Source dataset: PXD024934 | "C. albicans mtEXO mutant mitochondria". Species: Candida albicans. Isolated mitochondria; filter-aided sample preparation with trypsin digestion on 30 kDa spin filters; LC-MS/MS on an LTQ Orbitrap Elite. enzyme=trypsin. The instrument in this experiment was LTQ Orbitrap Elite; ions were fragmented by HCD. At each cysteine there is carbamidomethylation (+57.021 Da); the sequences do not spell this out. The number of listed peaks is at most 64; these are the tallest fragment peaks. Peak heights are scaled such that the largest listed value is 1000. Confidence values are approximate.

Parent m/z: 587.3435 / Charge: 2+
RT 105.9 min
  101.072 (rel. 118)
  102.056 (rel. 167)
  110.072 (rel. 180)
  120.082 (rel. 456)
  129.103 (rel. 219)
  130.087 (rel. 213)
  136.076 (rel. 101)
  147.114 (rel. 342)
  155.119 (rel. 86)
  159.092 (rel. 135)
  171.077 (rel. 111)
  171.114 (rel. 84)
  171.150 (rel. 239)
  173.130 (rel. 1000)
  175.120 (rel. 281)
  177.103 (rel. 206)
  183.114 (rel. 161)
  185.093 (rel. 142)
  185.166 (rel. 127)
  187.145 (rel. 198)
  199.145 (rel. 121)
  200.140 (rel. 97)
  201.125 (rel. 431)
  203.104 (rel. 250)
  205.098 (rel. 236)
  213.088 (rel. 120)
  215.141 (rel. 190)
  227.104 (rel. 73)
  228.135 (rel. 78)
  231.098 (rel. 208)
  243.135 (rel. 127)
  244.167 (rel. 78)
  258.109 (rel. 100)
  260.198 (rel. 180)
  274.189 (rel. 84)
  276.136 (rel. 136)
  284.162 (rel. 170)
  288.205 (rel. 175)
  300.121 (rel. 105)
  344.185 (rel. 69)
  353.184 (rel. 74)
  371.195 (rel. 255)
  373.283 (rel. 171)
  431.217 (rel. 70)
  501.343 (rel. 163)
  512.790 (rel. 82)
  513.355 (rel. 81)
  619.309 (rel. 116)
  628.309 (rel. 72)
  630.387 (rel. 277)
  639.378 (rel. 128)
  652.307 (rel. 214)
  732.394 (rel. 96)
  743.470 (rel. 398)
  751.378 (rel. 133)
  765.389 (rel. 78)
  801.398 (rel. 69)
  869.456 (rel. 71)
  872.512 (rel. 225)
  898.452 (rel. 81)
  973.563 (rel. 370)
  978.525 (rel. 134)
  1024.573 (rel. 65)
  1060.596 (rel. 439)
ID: ISTELEQLLK - very high, 99%
Calculated monoisotopic mass: 1172.6653 Da
Explained intensity: 57%
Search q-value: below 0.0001
Protein: Mitochondrial 54S ribosomal protein YmL22 (CAALFM_C403410WA, A0A1D8PLT6)
Location: 186-195
Annotation:
  101.072 (rel. 118) [immonium Q]
  102.056 (rel. 167) [immonium E]
  110.072 (rel. 180) [unassigned]
  120.082 (rel. 456) [unassigned]
  129.103 (rel. 219) [y1-18]
  130.087 (rel. 213) [y1-17]
  136.076 (rel. 101) [unassigned]
  147.114 (rel. 342) [y1]
  155.119 (rel. 86) [unassigned]
  159.092 (rel. 135) [unassigned]
  171.077 (rel. 111) [unassigned]
  171.114 (rel. 84) [unassigned]
  171.150 (rel. 239) [unassigned]
  173.130 (rel. 1000) [a2]
  175.120 (rel. 281) [unassigned]
  177.103 (rel. 206) [unassigned]
  183.114 (rel. 161) [b2-18]
  185.093 (rel. 142) [unassigned]
  185.166 (rel. 127) [unassigned]
  187.145 (rel. 198) [unassigned]
  199.145 (rel. 121) [unassigned]
  200.140 (rel. 97) [unassigned]
  201.125 (rel. 431) [b2]
  203.104 (rel. 250) [int. TE-28]
  205.098 (rel. 236) [unassigned]
  213.088 (rel. 120) [int. TE-18]
  215.141 (rel. 190) [int. EL-28]
  227.104 (rel. 73) [unassigned]
  228.135 (rel. 78) [unassigned]
  231.098 (rel. 208) [int. TE]
  243.135 (rel. 127) [int. EL]
  244.167 (rel. 78) [unassigned]
  258.109 (rel. 100) [int. EQ]
  260.198 (rel. 180) [y2]
  274.189 (rel. 84) [unassigned]
  276.136 (rel. 136) [unassigned]
  284.162 (rel. 170) [b3-18]
  288.205 (rel. 175) [unassigned]
  300.121 (rel. 105) [unassigned]
  344.185 (rel. 69) [int. TEL]
  353.184 (rel. 74) [int. LEQ-18]
  371.195 (rel. 255) [int. LEQ]
  373.283 (rel. 171) [y3]
  431.217 (rel. 70) [b4]
  501.343 (rel. 163) [y4]
  512.790 (rel. 82) [unassigned]
  513.355 (rel. 81) [unassigned]
  619.309 (rel. 116) [unassigned]
  628.309 (rel. 72) [unassigned]
  630.387 (rel. 277) [y5]
  639.378 (rel. 128) [unassigned]
  652.307 (rel. 214) [unassigned]
  732.394 (rel. 96) [unassigned]
  743.470 (rel. 398) [y6]
  751.378 (rel. 133) [unassigned]
  765.389 (rel. 78) [unassigned]
  801.398 (rel. 69) [b7]
  869.456 (rel. 71) [unassigned]
  872.512 (rel. 225) [y7]
  898.452 (rel. 81) [unassigned]
  973.563 (rel. 370) [y8]
  978.525 (rel. 134) [unassigned]
  1024.573 (rel. 65) [unassigned]
  1060.596 (rel. 439) [y9]